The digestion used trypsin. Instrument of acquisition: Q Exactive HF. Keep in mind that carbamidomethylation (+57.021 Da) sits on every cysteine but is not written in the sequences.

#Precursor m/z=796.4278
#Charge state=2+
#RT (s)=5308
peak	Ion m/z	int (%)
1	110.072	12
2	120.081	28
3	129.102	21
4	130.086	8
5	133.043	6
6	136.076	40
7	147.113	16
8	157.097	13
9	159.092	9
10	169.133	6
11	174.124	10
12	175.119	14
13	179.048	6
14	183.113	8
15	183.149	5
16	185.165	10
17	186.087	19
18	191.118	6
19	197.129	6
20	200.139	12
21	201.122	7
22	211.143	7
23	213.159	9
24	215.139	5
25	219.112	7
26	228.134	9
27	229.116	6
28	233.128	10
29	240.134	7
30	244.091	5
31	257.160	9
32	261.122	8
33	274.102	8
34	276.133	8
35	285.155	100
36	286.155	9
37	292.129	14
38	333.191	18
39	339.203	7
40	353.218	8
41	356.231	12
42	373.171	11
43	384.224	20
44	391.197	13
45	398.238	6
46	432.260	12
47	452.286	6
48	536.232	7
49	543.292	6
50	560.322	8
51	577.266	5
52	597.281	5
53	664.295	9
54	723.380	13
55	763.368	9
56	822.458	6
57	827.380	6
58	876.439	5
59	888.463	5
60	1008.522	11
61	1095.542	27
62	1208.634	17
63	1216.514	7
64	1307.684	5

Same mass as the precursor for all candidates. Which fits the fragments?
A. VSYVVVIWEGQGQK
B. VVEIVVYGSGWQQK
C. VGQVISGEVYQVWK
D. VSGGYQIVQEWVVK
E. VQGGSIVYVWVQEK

C, i.e. VGQVISGEVYQVWK. Looking at matched b and y ions, we get 1 for A, 1 for B, 13 for C, 1 for D and 4 for E.

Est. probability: 99%
Fragment ions:
  147.113 y1
  333.191 y2
  432.260 y3
  560.322 y4
  723.380 y5
  822.458 y6
  1008.522 y8
  1095.542 y9
  1208.634 y10
  1307.684 y11
  157.097 b2
  285.155 b3
  384.224 b4
  130.086 y1-NH3
  543.292 y4-NH3
  129.102 a2
  257.160 a3
  356.231 a4
  183.113 internal-IS-H2O
  185.165 internal-VI-CO
  186.087 internal-GQ
  200.139 internal-QV-CO
  201.122 internal-IS
  213.159 internal-VI
  228.134 internal-QV
  229.116 internal-EV
  274.102 internal-SGE
  286.155 internal-VW
  292.129 internal-YQ
  373.171 internal-SGEV
  391.197 internal-VYQ
  398.238 internal-GQVI
  136.076 immonium Y
  159.092 immonium W